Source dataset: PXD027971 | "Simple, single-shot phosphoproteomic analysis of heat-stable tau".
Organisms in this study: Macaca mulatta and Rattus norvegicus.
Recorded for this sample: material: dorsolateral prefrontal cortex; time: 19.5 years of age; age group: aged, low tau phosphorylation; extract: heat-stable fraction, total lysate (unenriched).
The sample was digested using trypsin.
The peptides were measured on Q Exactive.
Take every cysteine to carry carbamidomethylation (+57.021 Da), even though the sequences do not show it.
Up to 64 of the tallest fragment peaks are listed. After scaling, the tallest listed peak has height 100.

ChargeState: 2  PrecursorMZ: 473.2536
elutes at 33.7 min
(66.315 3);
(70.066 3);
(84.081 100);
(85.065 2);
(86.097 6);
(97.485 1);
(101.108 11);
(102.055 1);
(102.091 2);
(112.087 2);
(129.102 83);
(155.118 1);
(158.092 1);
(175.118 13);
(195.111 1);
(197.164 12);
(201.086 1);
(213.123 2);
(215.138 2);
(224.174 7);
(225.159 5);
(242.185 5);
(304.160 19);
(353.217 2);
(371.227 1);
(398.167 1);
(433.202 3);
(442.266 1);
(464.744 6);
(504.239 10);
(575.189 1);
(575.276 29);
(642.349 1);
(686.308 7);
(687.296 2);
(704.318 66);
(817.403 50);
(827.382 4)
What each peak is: 175.118 y1 +R; 304.160 y2 +E; 433.202 y3 +E; 504.239 y4 +A; 575.276 y5 +A; 704.318 y6 +E; 817.403 y7 +L; 242.185 b2 +KL; 371.227 b3 +E; 442.266 b4 +A; 642.349 b6 +AE; 158.092 y1-NH3; 686.308 y6-H2O; 687.296 y6-NH3; 224.174 b2-H2O; 225.159 b2-NH3; 353.217 b3-H2O; 213.123 b4-NH3++; 101.108 a1; 201.086 internal EA; 84.081 immonium K-NH3; 86.097 immonium L/I; 102.055 immonium E; 112.087 immonium R-NH3
What it could be:
* KLEAAEER (prob. 0.99)
Modified residues: none
Molecular formula: C39H68N12O15
Calculated monoisotopic mass: 944.4927 Da
Error: -0.1 ppm
Observed mass: 944.493 Da